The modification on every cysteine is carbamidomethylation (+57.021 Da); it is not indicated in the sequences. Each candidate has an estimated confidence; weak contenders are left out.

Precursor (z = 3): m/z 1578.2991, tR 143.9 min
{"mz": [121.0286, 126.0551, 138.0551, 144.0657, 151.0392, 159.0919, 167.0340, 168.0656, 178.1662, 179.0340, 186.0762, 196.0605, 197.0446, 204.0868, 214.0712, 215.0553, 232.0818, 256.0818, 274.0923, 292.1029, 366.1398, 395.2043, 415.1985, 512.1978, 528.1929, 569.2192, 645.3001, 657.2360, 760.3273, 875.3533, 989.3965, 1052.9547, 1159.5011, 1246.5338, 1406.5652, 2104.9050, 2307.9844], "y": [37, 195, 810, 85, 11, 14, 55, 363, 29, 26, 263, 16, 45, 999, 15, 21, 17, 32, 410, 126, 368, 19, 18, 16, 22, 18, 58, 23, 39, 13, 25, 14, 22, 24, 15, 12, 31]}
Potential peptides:
- LDWLGNCSGLNDDSYGYR with an N-glycan of about 2628 Da, composition not settled (confidence 0.90)
Measured neutral mass: 4731.875 Da
Fragment ions: 138.0551: oxonium HexNAc fragment; 144.0657: oxonium HexNAc fragment; 159.0919: immonium W; 168.0656: oxonium HexNAc-2H2O; 186.0762: oxonium HexNAc-H2O; 204.0868: oxonium HexNAc; 274.0923: oxonium NeuAc-H2O; 292.1029: oxonium NeuAc; 366.1398: oxonium HexHexNAc; 395.2043: y3+; 415.1985: b3+; 512.1978: oxonium HexHexNAcFuc; 528.1929: oxonium Hex2HexNAc; 645.3001: y5+; 657.2360: oxonium HexHexNAcNeuAc; 760.3273: y6+; 875.3533: y7+; 989.3965: y8+; 1052.9547: Y0++; 1159.5011: y10+; 1246.5338: y11+; 1406.5652: y12+; 2104.9050: Y0+; 2307.9844: Y1+

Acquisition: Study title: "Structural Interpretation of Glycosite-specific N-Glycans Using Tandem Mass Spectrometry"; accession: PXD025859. The study develops StrucGP, an algorithm for interpreting site-specific N-glycan structures on intact glycopeptides from tandem mass spectra. Intact glycopeptides from mouse brain, Drosophila cells and a mixture of four standard glycoproteins were analysed, using different combinations of desalting and enrichment columns and exoglycosidase digestions (sialidase, fucosidase, hexosaminidase, galactosidase) to validate the structure assignments. Protein cleavage by trypsin. Peptides were fragmented with HCD and the spectra were recorded on Orbitrap Fusion Lumos.